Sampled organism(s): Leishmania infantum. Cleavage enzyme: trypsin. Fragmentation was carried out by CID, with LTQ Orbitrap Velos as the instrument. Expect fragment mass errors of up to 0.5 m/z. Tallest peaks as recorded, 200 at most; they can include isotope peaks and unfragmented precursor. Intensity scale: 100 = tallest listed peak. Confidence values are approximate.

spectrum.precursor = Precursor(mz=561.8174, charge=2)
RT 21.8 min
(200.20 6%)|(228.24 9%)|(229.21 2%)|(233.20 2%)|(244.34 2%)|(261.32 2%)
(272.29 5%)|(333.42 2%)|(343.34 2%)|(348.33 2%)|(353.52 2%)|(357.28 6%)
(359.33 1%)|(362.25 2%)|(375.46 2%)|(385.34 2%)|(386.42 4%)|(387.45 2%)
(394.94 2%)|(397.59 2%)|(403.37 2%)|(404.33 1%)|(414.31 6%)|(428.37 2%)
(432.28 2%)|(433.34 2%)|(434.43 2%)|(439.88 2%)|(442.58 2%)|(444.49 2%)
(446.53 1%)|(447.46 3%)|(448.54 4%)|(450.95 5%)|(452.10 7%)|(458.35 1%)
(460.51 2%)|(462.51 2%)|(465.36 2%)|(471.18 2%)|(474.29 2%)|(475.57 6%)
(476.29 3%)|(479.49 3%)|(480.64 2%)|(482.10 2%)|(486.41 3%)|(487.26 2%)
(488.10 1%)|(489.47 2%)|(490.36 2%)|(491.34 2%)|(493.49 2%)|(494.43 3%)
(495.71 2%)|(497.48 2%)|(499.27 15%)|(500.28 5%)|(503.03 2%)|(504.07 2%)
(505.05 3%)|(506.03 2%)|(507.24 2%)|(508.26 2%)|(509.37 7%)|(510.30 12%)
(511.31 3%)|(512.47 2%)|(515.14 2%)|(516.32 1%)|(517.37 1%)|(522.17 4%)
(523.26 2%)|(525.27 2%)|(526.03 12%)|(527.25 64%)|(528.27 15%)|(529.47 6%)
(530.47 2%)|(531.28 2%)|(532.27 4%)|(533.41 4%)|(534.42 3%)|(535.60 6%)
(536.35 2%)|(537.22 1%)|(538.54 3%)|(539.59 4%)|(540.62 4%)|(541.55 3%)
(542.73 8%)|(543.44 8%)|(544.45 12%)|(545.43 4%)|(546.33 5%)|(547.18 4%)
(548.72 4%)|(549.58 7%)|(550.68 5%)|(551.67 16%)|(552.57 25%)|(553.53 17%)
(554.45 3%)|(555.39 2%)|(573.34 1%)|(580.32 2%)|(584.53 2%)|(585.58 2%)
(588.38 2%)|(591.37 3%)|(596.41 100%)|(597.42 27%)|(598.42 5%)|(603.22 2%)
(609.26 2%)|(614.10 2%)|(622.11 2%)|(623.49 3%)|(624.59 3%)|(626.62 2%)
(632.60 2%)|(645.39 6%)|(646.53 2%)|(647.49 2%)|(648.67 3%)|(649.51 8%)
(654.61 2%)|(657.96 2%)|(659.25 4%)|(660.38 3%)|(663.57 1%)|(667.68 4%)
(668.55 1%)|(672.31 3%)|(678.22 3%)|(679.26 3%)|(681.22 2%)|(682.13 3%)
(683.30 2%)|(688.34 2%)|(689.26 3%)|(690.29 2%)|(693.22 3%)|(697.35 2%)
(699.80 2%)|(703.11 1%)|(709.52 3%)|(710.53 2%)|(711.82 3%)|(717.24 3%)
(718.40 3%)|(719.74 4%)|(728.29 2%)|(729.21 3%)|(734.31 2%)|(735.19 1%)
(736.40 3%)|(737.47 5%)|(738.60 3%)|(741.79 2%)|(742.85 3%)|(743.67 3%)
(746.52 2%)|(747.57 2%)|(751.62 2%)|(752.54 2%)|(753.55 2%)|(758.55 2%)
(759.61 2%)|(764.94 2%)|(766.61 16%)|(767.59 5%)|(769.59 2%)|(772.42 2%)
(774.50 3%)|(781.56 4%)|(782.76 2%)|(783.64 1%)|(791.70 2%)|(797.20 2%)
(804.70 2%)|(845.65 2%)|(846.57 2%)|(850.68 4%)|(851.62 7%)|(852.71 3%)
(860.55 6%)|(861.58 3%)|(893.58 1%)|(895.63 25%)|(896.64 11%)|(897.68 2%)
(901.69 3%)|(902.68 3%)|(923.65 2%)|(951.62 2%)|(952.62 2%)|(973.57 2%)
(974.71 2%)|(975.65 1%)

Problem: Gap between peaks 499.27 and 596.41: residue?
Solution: Observed 97.14, residue mass 97.05, matched to proline (P).

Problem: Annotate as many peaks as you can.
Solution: 596.41 y5; 527.25 b5; 597.42 y5 13C; 895.63 y8; 766.61 y7; 499.27 y4; 528.27 b5 13C; 510.30 b5-NH3; 896.64 y8 13C; 228.24 b2; 851.62 b8; 509.37 b5-H2O; 414.31 b4; 200.20 a2; 357.28 b3; 272.29 y2; 500.28 y4 13C; 767.59 y7 13C; 737.47 b7; 511.31 b5-NH3 13C; 852.71 b8 13C; 738.60 b7 13C

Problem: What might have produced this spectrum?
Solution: NIEGIPINPR
Probability: 0.99

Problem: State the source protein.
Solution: Vacuolar proton pump subunit B (LINF_280031400, A0A6L0XIY2), residues 141 to 150.

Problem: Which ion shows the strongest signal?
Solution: That peak, m/z 596.41, is y5: the last 5 residues (PINPR), charge 1+.

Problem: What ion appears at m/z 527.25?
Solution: For m/z 527.25, the assignment is b5: the first 5 residues (NIEGI), charge 1+.